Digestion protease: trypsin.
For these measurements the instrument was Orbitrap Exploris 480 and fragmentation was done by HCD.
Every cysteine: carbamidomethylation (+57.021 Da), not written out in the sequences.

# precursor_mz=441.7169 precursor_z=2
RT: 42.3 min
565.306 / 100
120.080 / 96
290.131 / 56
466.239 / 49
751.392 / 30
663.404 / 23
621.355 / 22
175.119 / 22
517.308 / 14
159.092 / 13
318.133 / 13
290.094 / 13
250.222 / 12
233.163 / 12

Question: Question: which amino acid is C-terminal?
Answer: R (arginine).

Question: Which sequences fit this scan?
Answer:
  MWVFSGR [good, 95%]

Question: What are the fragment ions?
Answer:
imm(F)	120.080
imm(W)	159.092
y1	175.119
a2	290.131
b2	318.133
y4	466.239
y5	565.306
y6	751.392

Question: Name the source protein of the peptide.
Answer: DNA primase small subunit (pri-1, P34471), residues 153 to 159 (not unique: other genes encoding it, 1).

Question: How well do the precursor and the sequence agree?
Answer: A theoretical m/z of 441.7182 puts the error at -2.9 ppm.

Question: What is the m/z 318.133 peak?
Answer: The signal at m/z 318.133 corresponds to b2, namely the first 2 residues (MW), charge 1+.

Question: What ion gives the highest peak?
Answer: It is y5 at m/z 565.306: the last 5 residues (VFSGR), charge 1+.